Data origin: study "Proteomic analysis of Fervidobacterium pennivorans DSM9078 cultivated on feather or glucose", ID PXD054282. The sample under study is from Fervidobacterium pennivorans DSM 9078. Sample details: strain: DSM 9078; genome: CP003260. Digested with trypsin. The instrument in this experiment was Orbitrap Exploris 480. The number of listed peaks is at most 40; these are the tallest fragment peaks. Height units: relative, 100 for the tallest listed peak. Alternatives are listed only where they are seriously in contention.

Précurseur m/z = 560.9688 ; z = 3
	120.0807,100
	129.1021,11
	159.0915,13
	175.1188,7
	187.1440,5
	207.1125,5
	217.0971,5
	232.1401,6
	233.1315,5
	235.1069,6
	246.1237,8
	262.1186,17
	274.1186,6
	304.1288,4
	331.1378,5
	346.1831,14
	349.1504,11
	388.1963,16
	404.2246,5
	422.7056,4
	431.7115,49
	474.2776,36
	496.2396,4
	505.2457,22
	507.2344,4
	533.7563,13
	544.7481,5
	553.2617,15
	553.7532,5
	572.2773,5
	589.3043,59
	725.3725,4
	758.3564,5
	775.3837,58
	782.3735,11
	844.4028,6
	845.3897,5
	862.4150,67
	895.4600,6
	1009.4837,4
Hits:
1) ITQLSDKISQYGATR (90%)
Mods: none
Elemental formula: C72H121N21O25
Monoisotopic mass: 1679.8842 Da
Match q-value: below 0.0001
Peaks accounted for: y1 175.12 | a2 187.14 | y4 404.22 | y13-17^2+ 725.37 | y7 782.37 | y8 895.46